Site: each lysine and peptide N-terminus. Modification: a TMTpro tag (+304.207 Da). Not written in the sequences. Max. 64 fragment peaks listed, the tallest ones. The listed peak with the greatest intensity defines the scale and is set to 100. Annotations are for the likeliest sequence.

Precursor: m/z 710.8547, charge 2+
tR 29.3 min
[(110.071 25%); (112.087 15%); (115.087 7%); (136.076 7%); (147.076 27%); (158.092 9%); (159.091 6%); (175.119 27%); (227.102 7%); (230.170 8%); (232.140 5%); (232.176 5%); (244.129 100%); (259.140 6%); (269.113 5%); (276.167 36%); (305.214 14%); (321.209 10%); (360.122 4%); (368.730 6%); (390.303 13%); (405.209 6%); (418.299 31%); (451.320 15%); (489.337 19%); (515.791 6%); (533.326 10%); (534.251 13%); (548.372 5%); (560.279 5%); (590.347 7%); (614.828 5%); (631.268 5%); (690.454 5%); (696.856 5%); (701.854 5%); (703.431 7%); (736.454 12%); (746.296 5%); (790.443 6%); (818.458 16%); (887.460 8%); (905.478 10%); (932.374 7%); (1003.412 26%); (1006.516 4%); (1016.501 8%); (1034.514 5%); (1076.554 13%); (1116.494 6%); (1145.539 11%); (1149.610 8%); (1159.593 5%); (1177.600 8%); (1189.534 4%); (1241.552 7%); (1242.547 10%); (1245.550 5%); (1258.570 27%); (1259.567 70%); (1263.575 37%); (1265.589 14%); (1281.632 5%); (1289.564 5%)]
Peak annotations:
- y1, 175.119
- y2, 276.167
- y3, 405.209
- y4, 534.251
- y5, 631.268
- y6, 746.296
- y7, 932.374
- y8, 1003.412
- b1, 418.299
- b2, 489.337
- b4, 790.443
- b5, 887.460
- b6, 1016.501
- b7, 1145.539
- y1-NH3, 158.092
- y2-NH3, 259.140
- a1, 390.303
- prec-H2O++, 701.854
- imm. R-NH3, 112.087
- imm. W, 159.091
- whole tag, 305.214
Leading candidate: IAWDD(-h2o)EETR, 0.90
Modified residues: dehydration on D5; Precursor error: -0.5 ppm; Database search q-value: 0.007; Species: Mus musculus; Order not fixed by the main ion series: none

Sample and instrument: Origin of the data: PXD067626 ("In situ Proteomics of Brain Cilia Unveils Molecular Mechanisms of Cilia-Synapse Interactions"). The sample originates from Mus musculus. Sample conditions: extract: streptavidin-enriched biotinylated proteins; fraction: fraction 2. The protein sample was treated with trypsin for digestion. MS2 fragmentation method: HCD.